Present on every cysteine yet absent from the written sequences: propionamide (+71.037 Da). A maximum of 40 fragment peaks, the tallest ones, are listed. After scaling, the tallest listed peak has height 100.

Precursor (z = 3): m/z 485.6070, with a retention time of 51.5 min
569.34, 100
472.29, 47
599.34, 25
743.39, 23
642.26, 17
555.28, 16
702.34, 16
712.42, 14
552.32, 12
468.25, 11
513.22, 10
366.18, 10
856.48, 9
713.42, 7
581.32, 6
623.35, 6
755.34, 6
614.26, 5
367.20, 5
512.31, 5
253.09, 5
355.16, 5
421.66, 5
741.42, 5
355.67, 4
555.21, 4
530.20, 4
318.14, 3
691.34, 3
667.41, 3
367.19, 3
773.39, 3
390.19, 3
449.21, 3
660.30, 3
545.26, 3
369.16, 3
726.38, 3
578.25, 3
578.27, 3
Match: DKELLICPPVTR (0.90)
Mods: only the fixed ones | Monoisotopic mass: 1453.7963 Da | Bond coverage: 4 of 11 | From protein: WD repeat-containing protein 7 (WDR7, Q9Y4E6) | Position in protein: 320-331 | Protein's organism: Homo sapiens
Assignments:
569.34, 100 (y5+)
472.29, 47 (y4+)
599.34, 25 (b5+)
743.39, 23 (y6+)
642.26, 17 (?)
555.28, 16 (?)
702.34, 16 (?)
712.42, 14 (b6+)
552.32, 12 (y5-NH3+)
468.25, 11 (b4-H2O+)
513.22, 10 (?)
366.18, 10 (?)
856.48, 9 (y7+)
713.42, 7 (?)
581.32, 6 (b5-H2O+)
623.35, 6 (?)
755.34, 6 (?)
614.26, 5 (?)
367.20, 5 (?)
512.31, 5 (?)
253.09, 5 (?)
355.16, 5 (b3-H2O+)
421.66, 5 (?)
741.42, 5 (?)
355.67, 4 (?)
555.21, 4 (?)
530.20, 4 (?)
318.14, 3 (?)
691.34, 3 (?)
667.41, 3 (?)
367.19, 3 (?)
773.39, 3 (?)
390.19, 3 (?)
449.21, 3 (?)
660.30, 3 (?)
545.26, 3 (?)
369.16, 3 (internal CPP)
726.38, 3 (?)
578.25, 3 (?)
578.27, 3 (?)
Likely also present: DHIM[Oxidation]EIFSTYGK [z=3] - b2+ = 253.09 | b3+ = 366.18 | y5+ = 555.28 | b5+ = 642.26 | y6+ = 702.34

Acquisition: Source species: Homo sapiens. Sample conditions: material: cerebral cortex; clinical group: chronic traumatic encephalopathy; extract: sarkosyl-insoluble fraction. Proteins were proteolysed with trypsin. Which instrument? timsTOF Pro.